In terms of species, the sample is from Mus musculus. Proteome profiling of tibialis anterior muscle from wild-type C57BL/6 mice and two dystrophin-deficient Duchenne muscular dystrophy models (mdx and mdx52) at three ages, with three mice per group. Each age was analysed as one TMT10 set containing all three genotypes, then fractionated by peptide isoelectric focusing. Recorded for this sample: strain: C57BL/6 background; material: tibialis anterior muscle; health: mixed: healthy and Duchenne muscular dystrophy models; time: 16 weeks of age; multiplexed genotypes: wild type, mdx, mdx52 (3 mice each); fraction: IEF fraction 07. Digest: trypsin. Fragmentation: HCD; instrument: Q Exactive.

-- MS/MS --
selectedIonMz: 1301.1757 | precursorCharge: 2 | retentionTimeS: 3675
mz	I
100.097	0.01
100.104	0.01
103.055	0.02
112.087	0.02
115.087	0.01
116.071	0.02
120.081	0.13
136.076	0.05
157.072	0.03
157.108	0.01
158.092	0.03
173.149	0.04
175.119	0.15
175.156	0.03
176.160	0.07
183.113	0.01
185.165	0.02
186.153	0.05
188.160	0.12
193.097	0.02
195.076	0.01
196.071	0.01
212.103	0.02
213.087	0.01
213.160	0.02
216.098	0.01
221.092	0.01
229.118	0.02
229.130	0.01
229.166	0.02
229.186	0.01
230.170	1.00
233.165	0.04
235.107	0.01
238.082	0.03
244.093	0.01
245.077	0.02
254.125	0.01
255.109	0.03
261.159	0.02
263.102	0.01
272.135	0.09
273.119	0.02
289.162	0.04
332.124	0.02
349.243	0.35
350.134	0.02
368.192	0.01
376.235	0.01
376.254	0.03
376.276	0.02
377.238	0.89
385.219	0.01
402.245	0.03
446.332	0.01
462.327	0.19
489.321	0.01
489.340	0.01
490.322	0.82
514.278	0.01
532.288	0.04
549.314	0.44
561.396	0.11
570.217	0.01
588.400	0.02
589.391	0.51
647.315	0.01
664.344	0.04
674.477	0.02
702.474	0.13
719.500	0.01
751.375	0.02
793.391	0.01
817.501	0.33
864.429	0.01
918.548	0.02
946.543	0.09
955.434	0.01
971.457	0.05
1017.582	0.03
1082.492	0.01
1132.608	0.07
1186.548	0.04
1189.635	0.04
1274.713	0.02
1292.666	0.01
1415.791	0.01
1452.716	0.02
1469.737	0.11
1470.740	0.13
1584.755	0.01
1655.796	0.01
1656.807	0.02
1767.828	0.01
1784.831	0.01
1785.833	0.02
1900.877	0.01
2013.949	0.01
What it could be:
1. (tmt)-FLVLDEADGLLSQGYSDFINR, very high, 99%
Modifications: a TMT 6/10/11-plex tag on the N-terminus
Chemical formula: C115[13C]4H182N27[15N]O37
Calculated mass: 2600.3325 Da
Precursor error: +1.7 ppm
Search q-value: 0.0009
From protein: ATP-dependent RNA helicase DDX1 (Ddx1, Q91VR5)
Protein's organism: Mus musculus
Observed mass: 2600.337 Da
Explained peaks: 175.119 is y1 +R; 289.162 is y2 +N; 402.245 is y3 +I; 549.314 is y4 +F; 664.344 is y5 +D; 751.375 is y6 +S; 971.457 is y8 +GY; 1186.548 is y10 +SQ; 1469.737 is y13 +GLL; 1584.755 is y14 +D; 1655.796 is y15 +A; 1784.831 is y16 +E; 377.238 is b1 +(tmt)-F; 490.322 is b2 +L; 589.391 is b3 +V; 702.474 is b4 +L; 817.501 is b5 +D; 946.543 is b6 +E; 1017.582 is b7 +A; 1132.608 is b8 +D; 1189.635 is b9 +G; 1415.791 is b11 +LL; 157.108 is y1-H2O; 158.092 is y1-NH3; 272.135 is y2-NH3; 385.219 is y3-NH3; 532.288 is y4-NH3; 647.315 is y5-NH3; 1082.492 is y9-NH3; 1452.716 is y13-NH3; 1767.828 is y16-NH3; 349.243 is a1; 462.327 is a2; 561.396 is a3; 674.477 is a4; 918.548 is a6; 1292.666 is prec-NH3 2+; 185.165 is int(LV-CO); 193.097 is int(GY-CO); 213.160 is int(LV); 216.098 is int(SQ); 221.092 is int(GY); 229.118 is int(LD); 233.165 is int(FI-CO); 235.107 is int(DF-CO); 244.093 is int(ADG); 245.077 is int(DE); 255.109 is int(SQG-H2O); 261.159 is int(FI); 263.102 is int(DF); 273.119 is int(SQG); 332.124 is int(SDF-H2O); 350.134 is int(SDF); 112.087 is R-NH3 immonium; 120.081 is F immonium; 136.076 is Y immonium; 230.170 is whole tag; 1470.740 is y13 iso1; 1656.807 is y15 iso1; 1785.833 is y16 iso1